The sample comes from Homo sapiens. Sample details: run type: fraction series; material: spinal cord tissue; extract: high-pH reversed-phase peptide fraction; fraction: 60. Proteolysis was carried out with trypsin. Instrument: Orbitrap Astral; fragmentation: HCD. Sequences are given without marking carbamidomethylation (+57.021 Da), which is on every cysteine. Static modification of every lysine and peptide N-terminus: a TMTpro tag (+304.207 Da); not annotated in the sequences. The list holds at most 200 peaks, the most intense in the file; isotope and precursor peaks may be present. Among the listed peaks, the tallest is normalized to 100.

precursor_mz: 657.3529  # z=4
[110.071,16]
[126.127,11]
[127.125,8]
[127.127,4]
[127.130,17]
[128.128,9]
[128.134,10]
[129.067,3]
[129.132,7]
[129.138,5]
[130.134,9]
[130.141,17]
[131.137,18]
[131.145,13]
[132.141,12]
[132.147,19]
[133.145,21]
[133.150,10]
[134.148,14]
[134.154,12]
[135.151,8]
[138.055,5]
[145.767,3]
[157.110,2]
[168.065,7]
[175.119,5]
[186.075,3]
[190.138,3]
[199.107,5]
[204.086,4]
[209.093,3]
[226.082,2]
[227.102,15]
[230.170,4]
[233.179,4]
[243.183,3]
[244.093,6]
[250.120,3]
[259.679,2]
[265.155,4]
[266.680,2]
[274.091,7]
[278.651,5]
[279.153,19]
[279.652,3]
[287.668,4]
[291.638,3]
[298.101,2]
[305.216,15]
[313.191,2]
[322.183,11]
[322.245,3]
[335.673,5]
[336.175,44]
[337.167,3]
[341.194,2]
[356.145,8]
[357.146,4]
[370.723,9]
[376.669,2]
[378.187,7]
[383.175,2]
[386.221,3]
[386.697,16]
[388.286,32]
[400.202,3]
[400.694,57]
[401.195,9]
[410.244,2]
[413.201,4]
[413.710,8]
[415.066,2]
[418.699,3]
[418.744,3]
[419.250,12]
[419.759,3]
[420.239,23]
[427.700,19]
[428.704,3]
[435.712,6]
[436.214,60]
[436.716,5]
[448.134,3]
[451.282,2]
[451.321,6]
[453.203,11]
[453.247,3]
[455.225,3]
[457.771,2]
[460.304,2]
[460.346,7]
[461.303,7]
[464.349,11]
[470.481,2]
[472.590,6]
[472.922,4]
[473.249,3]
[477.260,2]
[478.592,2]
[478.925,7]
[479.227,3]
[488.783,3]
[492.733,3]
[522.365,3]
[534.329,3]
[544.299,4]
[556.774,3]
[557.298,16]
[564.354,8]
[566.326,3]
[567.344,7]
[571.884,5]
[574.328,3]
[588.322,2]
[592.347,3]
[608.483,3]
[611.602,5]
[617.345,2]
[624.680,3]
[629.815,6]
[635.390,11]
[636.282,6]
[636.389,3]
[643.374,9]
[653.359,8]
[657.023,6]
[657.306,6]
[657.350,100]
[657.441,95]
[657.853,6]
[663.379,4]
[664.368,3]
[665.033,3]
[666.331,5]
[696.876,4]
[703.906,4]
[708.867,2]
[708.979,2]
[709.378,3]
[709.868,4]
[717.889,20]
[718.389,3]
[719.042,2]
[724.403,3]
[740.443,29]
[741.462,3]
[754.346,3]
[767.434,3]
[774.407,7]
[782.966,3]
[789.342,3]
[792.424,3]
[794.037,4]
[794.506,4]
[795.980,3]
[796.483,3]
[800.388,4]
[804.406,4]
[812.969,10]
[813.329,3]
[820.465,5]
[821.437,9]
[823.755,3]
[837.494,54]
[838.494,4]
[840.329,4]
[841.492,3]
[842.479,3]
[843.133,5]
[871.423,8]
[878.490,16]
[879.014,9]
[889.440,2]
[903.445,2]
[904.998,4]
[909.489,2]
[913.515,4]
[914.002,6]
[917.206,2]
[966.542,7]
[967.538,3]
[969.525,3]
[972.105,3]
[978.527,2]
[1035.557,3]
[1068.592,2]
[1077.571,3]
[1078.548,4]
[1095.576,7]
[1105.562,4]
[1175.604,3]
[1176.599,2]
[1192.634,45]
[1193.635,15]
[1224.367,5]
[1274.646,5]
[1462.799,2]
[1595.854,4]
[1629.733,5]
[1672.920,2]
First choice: DHNEAMKPEEPPQNLLR
Probability: 99%
Mods: only the fixed ones | Mass error: -0.2 ppm | Intensity explained: 61% | Bonds covered: 12 of 16 | Protein match: Protein-L-isoaspartate O-methyltransferase domain-containing protein 1 (PCMTD1, Q96MG8) | Species: Homo sapiens | Observed mass: 2625.382 Da
Labelled peaks: 110.07 (imm(H)) | 126.13 (tag reporter) | 127.13 (tag reporter) | 127.13 (tag reporter) | 127.13 (tag reporter) | 128.13 (tag reporter) | 128.13 (tag reporter) | 129.13 (tag reporter) | 129.14 (tag reporter) | 130.13 (tag reporter) | 130.14 (tag reporter) | 131.14 (tag reporter) | 131.15 (tag reporter) | 132.14 (tag reporter) | 132.15 (tag reporter) | 133.15 (tag reporter) | 133.15 (tag reporter) | 134.15 (tag reporter) | 134.15 (tag reporter) | 135.15 (tag reporter) | 175.12 (y1) | 199.11 (internal PE-CO) | 209.09 (internal PE-H2O) | 226.08 (internal NE-H2O) | 227.10 (internal PE) | 244.09 (internal NE) | 279.15 (b2(2+)) | 279.65 (b2(2+) M+1) | 305.22 (tag ion) | 336.18 (b3(2+)) | 356.15 (internal PEE) | 357.15 (internal PEE M+1) | 370.72 (y6(2+)) | 400.69 (b4(2+)) | 401.20 (b4(2+) M+1) | 419.25 (y7(2+)) | 420.24 (b1) | 427.70 (b5-NH3(2+)) | 436.21 (b5(2+)) | 436.72 (b5(2+) M+1) | 453.25 (internal PQNL) | 478.93 (b7(3+)) | 492.73 (b6-H2O(2+)) | 557.30 (b2) | 566.33 (internal PQNLL) | 635.39 (internal AMK) | 636.39 (internal AMK M+1) | 657.35 (prec(4+)) | 663.38 (internal PPQNLL) | 709.38 (b7-NH3(2+)) | 717.89 (b7(2+)) | 718.39 (b7(2+) M+1) | 740.44 (y6) | 800.39 (b4) | 812.97 (y11(2+)) | 820.47 (y7-NH3) | 837.49 (y7) | 838.49 (y7 M+1) | 871.42 (b5) | 878.49 (y12(2+)) | 905.00 (y13-H2O(2+)) | 914.00 (y13(2+)) | 966.54 (y8) | 967.54 (y8 M+1) | 969.53 (y14-H2O(2+)) | 978.53 (y14(2+)) | 1035.56 (y15(2+)) | 1077.57 (y9-H2O) | 1078.55 (y9-NH3) | 1095.58 (y9) | 1175.60 (y10-NH3) | 1176.60 (y10-NH3 M+1) | 1192.63 (y10) | 1193.64 (y10 M+1)